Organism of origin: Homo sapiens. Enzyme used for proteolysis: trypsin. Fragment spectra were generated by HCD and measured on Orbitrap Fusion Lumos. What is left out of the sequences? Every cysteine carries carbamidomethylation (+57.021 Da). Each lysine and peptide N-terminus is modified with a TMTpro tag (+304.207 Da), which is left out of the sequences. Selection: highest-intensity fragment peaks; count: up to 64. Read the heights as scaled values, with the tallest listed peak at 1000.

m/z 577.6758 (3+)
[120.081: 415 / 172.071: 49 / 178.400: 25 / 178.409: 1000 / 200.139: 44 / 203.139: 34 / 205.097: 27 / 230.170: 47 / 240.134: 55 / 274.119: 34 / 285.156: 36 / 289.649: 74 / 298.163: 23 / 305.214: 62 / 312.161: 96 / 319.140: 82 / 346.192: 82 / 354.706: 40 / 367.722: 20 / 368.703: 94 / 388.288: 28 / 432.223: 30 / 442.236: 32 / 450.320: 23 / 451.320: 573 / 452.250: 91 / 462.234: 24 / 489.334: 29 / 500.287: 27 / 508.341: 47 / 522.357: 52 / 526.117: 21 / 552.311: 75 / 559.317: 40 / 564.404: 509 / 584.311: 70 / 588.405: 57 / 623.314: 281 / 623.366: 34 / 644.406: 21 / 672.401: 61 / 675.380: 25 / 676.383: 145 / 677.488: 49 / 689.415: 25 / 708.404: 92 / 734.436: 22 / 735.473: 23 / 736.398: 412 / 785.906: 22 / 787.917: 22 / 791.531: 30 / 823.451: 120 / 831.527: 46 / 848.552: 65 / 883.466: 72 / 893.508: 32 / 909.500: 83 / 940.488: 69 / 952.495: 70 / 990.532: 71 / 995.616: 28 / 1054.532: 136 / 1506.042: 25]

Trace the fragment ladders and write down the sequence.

Precursor m/z = 577.6758, charge = 3+, neutral mass = 1730.006 Da.

From a start of water plus a proton (19.018), the y ions read from the C-terminal end:
y1 451.320: +432.302 = K(+304.21)
y2 564.404: +113.084 = L/I
y3 677.488: +113.084 = L/I
y4 791.531: +114.043 = N
y5 848.552: +57.021 = G
y6 995.616: +147.064 = F
Between the last y ion and the whole peptide (MH+): 735.40 = an unresolved gap

In the b series, reading runs from the N-terminus and begins at a proton (1.007):
b1 452.250: +451.243 = M(+15.99) with the terminal +304.21
b3 623.314: +171.064 = possibly G + N
b4 736.398: +113.084 = L/I
b5 883.466: +147.068 = F
b6 940.488: +57.022 = G
b7 1054.532: +114.044 = N
(MH+ - H2O) less the final b ion: 658.47 = an unresolved gap

Result: M[Oxidation]<171.064>LFGNLLK, incomplete where a mass is shown. L is written for L/I.

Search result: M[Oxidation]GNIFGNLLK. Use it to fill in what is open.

The gap of 171.064 is GN, calculated 171.064.
The peptide's calculated mass is 1730.005 Da.

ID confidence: 0.99
Explained peaks: {"y1": 451.320, "y2": 564.404, "y3": 677.488, "y4": 791.531, "y5": 848.552, "y6": 995.616, "b1": 452.250, "b3": 623.314, "b4": 736.398, "b5": 883.466, "b6": 940.488, "b7": 1054.532, "y5-17": 831.527, "b3-64": 559.317, "b4-64": 672.401, "b7-64": 990.532, "a4": 708.404, "int GN": 172.071, "int FG": 205.097, "int GNI": 285.156, "int FGN": 319.140, "int GNIF": 432.223, "imm. F": 120.081, "whole tag": 305.214}